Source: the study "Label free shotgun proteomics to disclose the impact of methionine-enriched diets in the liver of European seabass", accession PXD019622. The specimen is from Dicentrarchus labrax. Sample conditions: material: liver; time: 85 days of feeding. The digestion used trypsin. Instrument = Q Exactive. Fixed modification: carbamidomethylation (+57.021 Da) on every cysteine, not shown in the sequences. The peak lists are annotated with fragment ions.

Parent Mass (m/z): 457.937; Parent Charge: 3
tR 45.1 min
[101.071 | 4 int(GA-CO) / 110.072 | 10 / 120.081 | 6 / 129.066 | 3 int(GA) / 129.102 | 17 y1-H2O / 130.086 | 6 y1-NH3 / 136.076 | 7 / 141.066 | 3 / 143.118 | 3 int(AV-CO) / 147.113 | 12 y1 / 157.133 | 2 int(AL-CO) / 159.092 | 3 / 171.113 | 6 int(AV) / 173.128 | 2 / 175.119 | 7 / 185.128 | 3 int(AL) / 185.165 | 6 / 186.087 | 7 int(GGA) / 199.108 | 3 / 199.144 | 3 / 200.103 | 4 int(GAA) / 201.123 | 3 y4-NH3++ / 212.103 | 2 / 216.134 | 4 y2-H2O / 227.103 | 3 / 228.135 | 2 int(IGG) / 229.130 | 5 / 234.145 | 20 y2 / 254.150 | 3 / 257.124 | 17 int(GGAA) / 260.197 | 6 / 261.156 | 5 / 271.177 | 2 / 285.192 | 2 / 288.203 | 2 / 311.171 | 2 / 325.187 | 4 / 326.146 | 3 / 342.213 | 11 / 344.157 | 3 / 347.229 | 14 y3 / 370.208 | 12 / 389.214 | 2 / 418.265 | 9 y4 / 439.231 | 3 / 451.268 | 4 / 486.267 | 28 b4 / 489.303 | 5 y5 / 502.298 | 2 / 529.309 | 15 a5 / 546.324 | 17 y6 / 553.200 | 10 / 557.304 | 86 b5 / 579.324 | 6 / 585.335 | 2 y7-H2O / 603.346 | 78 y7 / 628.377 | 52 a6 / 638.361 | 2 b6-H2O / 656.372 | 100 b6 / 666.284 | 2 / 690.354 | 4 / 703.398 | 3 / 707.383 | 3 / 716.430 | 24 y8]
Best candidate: RISEAVIGGAALSK (confident, 99%)
Monoisotopic mass: 1370.7882 Da
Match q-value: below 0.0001
Measured neutral mass: 1370.789 Da